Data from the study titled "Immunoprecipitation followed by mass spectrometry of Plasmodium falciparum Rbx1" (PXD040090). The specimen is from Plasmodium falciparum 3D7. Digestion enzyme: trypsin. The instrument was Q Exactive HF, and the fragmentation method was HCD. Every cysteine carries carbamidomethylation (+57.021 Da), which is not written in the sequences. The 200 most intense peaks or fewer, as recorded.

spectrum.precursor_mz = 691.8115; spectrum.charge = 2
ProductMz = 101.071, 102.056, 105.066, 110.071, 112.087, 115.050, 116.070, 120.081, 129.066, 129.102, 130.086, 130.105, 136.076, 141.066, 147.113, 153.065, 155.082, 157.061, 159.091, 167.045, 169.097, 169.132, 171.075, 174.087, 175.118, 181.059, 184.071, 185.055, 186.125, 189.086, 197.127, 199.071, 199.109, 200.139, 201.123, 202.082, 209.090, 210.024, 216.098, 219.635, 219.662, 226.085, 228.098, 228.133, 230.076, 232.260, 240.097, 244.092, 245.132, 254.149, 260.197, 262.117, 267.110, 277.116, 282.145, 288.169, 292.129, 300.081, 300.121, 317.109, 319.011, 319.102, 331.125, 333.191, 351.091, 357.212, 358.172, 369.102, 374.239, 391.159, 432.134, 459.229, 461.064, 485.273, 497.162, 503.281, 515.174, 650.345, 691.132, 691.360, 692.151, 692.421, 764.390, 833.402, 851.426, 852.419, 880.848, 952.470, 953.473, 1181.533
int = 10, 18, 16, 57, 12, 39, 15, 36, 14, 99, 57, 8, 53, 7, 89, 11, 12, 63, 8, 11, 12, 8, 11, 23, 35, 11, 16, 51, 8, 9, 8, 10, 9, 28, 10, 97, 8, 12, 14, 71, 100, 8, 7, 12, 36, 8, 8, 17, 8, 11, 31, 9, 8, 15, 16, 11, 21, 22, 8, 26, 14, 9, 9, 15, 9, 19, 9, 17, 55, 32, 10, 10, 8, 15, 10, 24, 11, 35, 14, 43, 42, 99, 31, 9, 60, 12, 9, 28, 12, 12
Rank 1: SNDNTSNFENIK [0.99]
Chemical formula: C56H87N17O24
Theoretical neutral mass: 1381.6110 Da
Error: -1.8 ppm
Cleavages seen: 10 of 11
Species: Plasmodium falciparum
Residues whose order the peaks leave open: S1-N2
Annotated peaks:
129.102	y1-H2O
202.082	b2
147.113	y1
851.426	y7
130.086	y1-NH3
374.239	y3
185.055	b2-NH3
120.081	imm F
650.345	y5
391.159	int. NFE
764.390	y6
260.197	y2
952.470	y8
317.109	b3
503.281	y4
174.087	a2
300.081	b3-NH3
357.212	y3-NH3
102.056	imm E
184.071	b2-H2O
485.273	y4-H2O
953.473	y8 isotope
1181.533	y10
515.174	b5-NH3
833.402	y7-H2O
331.125	int. DNT
130.105	y1-H2O isotope